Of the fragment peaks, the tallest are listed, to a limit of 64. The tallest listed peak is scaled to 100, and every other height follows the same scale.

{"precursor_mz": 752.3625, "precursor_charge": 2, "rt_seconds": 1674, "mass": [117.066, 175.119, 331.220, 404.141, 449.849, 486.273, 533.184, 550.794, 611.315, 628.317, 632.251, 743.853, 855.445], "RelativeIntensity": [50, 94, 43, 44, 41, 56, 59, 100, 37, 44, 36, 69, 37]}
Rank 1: [Carbamidomethyl]-SGSDEVQVGQERR [0.40]
Precursor neutral mass: 1502.710 Da
Annotated peaks:
- 117.066: a1
- 175.119: y1
- 331.220: y2
- 404.141: b4
- 486.273: y8^2
- 533.184: b5
- 550.794: y9^2
- 628.317: y5-NH3
- 632.251: b6
- 743.853: parent-NH3^2
- 855.445: y7-NH3

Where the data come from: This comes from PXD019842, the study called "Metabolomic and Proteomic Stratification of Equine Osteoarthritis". The sample was taken from Equus caballus. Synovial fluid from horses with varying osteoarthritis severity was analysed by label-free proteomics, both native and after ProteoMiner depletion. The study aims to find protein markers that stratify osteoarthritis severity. Conditions of this sample: material: synovial fluid; extract: ProteoMiner depleted. The proteins were cleaved with trypsin. The instrument used was Q Exactive.